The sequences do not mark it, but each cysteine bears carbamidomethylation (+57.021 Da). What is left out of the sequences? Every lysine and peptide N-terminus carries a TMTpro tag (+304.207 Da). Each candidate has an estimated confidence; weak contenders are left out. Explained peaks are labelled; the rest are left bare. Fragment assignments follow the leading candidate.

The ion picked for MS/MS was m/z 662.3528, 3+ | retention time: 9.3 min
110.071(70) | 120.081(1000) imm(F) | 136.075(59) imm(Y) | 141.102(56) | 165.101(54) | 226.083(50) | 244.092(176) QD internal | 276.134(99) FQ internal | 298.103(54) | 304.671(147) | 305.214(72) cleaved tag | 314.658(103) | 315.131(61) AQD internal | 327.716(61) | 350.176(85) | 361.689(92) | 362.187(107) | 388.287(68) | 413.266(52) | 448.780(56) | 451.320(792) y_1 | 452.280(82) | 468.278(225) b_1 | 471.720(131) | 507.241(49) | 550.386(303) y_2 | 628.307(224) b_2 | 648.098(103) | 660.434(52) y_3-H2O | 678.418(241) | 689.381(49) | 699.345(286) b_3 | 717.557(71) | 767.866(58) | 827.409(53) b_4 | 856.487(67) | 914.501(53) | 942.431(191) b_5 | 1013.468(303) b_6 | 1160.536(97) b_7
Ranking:
1) YCAQDAFFQVK | very strong
Molecular formula: C79[13C]14H139N17[15N]4O24S | Bonds covered: 9 of 10 | Source protein: Delta(3,5)-Delta(2,4)-dienoyl-CoA isomerase, mitochondrial (ECH1, Q13011) | Protein positions: 186-196 | Organism: Homo sapiens | Precursor neutral mass: 1984.037 Da | Residues whose order the peaks leave open: F8-Q9

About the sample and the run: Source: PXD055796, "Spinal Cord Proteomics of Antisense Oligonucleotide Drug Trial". Species sampled: Homo sapiens. The protease used was trypsin. The measurements used Orbitrap Astral as the mass spectrometer and HCD for fragmentation.